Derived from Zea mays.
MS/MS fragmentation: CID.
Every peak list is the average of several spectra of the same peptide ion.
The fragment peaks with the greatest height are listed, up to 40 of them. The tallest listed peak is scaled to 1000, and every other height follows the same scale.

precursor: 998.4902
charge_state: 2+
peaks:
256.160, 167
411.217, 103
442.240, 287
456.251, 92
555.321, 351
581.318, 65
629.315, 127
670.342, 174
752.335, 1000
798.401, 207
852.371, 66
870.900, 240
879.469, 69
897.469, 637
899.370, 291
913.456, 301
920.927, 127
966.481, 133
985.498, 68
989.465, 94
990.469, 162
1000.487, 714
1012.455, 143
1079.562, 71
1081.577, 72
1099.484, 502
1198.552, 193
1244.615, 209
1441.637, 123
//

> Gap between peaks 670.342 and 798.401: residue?
A difference of 128.059 is observed; it matches glutamine (Q), residue mass 128.059.

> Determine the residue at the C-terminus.
K = lysine.

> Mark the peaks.
* 256.160 = b3
* 411.217 = y3
* 442.240 = b4
* 555.321 = b5
* 670.342 = b6
* 752.335 = y6
* 798.401 = b7
* 870.900 = y14^2
* 879.469 = b8-18
* 897.469 = b8
* 899.370 = y7
* 966.481 = b9-18
* 989.465 = prec-18^2
* 1012.455 = y8
* 1079.562 = b10-18
* 1099.484 = y9
* 1198.552 = y10
* 1244.615 = b11
* 1441.637 = y12

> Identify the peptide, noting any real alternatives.
GVVWLDQVSLM(+15.99)PEDTYK - 99%